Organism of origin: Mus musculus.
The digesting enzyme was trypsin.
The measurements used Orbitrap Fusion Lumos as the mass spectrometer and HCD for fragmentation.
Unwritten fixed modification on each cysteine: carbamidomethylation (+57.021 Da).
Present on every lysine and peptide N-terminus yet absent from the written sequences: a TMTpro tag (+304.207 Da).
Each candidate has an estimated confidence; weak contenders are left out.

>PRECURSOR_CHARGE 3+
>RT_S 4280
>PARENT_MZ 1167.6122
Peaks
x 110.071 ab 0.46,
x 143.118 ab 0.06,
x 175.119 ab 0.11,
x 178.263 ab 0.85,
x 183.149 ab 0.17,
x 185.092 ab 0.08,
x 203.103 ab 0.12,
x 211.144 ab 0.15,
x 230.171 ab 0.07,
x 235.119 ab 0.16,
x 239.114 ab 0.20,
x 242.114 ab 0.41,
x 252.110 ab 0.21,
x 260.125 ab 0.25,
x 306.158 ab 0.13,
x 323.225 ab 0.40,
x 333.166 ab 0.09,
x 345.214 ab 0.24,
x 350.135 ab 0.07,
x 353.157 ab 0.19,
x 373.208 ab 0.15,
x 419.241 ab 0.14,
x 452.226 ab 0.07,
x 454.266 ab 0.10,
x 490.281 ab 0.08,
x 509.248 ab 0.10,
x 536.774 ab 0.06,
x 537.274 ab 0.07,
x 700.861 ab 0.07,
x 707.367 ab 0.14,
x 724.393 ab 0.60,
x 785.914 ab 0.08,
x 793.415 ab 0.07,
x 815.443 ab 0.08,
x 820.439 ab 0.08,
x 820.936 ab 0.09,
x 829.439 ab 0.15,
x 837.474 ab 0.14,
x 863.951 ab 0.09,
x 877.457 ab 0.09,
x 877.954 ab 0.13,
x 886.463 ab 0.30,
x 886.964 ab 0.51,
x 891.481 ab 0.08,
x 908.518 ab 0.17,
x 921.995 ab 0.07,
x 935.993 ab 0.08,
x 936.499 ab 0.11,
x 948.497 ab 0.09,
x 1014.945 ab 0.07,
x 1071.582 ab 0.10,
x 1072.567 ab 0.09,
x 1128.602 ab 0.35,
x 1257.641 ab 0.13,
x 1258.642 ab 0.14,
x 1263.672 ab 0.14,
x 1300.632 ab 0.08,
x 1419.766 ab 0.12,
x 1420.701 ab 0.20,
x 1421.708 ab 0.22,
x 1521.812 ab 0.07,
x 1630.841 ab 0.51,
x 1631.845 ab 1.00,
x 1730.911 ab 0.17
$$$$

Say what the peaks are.
175.119 (y1), 306.158 (y2), 419.241 (y3), 490.281 (y4), 724.393 (y6), 837.474 (y7), 908.518 (y8), 1071.582 (y9), 1128.602 (y10), 1257.641 (y11), 1420.701 (y12), 1630.841 (y14), 1263.672 (b10), 1419.766 (b12), 829.439 (b14^2), 886.463 (b15^2), 935.993 (b16^2), 707.367 (y6-NH3), 820.439 (y7-NH3), 891.481 (y8-NH3), 877.457 (b15-H2O^2), 877.954 (b15-NH3^2), 350.135 (internal-YEG), 353.157 (internal-THN), 452.226 (internal-VTHN), 110.071 (immonium H), 886.964 (b15^2 13C), 936.499 (b16^2 13C), 1258.642 (y11 13C), 1421.708 (y12 13C), 1631.845 (y14 13C)

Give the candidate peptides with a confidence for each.
TTGIVLDSGDGVTHNVPIYEGYALPHAIMR
Assignment confidence: 99%
Not ruled out: -

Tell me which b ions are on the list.
b10, b12, b14, b15 and b16.

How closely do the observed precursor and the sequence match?
Theory gives m/z 1167.6104; the error is then +1.5 ppm.

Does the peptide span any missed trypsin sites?
Missed sites: 0.